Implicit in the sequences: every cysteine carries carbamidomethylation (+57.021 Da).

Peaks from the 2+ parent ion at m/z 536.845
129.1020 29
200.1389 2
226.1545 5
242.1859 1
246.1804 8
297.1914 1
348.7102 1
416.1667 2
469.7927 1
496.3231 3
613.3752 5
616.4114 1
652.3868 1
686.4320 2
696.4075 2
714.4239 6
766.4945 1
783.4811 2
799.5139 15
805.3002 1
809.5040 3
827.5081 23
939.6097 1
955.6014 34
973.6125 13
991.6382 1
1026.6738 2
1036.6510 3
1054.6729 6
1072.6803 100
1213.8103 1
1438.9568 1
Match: RLQSKTIKV
Estimated probability: 0.99
Modified residues: none | Monoisotopic mass: 1071.6764 Da | Explained intensity: 72% | Cleavages seen: 4 of 8 | From protein: ELAV-like protein 1 (ELAVL1, Q15717) | Residues: 85-93 | Observed mass: 1071.675 Da
Fragment ions:
  246.1804 y2
  348.7102 b6-18(2+)
  469.7927 b8-17(2+)
  613.3752 b5
  686.4320 a6
  696.4075 b6-18
  714.4239 b6
  799.5139 a7
  809.5040 b7-18
  827.5081 b7
  955.6014 b8
  1072.6803 precursor

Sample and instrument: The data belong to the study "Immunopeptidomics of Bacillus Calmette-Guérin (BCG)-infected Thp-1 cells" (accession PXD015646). The study looks for mycobacterial peptides presented by HLA molecules on THP-1 macrophages infected with BCG, to find new tuberculosis vaccine antigens. HLA class I (W6/32) peptides were eluted from infected cells under several conditions (live or heat-killed BCG, with or without IFN-gamma plus anti-IL10, harvested at 1 or 7 days). Each sample was split into two HPLC fraction pools. Experimental condition: organism: Homo sapiens infected with Mycobacterium bovis BCG; strain: THP-1; material: macrophage-like cells (PMA-differentiated); treatment: infection with BCG-GFP; extract: HLA class I-bound peptides (W6/32 immunoprecipitation); fraction: pooled odd HPLC fractions. No protease step here; the peptides were measured undigested. Mass spectrometer: Orbitrap Fusion Lumos.